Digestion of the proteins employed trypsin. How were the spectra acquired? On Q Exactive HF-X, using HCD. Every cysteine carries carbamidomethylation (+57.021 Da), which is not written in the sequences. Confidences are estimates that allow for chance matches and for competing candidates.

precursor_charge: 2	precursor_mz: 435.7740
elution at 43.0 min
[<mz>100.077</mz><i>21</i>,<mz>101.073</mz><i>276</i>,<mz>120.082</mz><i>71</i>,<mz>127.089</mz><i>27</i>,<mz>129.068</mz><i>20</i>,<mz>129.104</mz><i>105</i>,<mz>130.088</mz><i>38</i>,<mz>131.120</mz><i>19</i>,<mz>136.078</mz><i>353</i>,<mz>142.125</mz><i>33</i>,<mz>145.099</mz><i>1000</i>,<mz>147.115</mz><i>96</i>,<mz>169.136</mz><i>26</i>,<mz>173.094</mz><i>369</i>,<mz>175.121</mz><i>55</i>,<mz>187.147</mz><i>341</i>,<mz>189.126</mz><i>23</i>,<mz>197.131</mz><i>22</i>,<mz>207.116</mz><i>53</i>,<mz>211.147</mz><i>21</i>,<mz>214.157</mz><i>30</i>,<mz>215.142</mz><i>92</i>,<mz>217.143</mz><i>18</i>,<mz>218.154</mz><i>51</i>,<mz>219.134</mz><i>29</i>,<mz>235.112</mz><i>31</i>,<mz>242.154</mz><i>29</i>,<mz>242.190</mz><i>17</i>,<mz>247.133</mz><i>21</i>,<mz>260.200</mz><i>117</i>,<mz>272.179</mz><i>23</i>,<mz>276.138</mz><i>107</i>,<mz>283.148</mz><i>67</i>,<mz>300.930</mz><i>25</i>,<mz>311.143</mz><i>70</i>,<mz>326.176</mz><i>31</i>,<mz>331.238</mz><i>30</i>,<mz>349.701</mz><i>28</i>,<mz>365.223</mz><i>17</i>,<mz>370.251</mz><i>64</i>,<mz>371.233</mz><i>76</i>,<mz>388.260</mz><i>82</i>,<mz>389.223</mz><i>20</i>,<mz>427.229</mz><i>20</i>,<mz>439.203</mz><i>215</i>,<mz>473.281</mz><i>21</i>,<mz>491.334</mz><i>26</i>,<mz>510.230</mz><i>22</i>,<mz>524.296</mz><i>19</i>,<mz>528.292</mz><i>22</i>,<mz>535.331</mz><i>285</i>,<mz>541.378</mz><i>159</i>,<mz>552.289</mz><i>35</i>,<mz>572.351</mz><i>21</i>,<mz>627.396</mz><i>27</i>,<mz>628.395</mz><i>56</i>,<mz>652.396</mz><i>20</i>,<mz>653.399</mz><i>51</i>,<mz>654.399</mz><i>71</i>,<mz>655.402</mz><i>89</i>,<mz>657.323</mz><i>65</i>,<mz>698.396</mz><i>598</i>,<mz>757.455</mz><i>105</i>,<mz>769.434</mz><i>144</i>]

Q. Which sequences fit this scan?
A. ITDPLIAK 99%

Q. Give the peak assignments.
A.
- y1+, 147.115
- y2+, 218.154
- y3+, 331.238
- y5+, 541.378
- y7+, 757.455
- b2+, 215.142
- b4+, 427.229
- b6+, 653.399
- y1-H2O+, 129.104
- y1-NH3+, 130.088
- b2-H2O+, 197.131
- a2+, 187.147
Further peaks fit a co-eluting peptide: TAYFQIK, 2+, precursor 435.75. Ions: b2+ 173.094, y2+ 260.200, y3+ 388.260, y4+ 535.331, y5+ 698.396, y6+ 769.434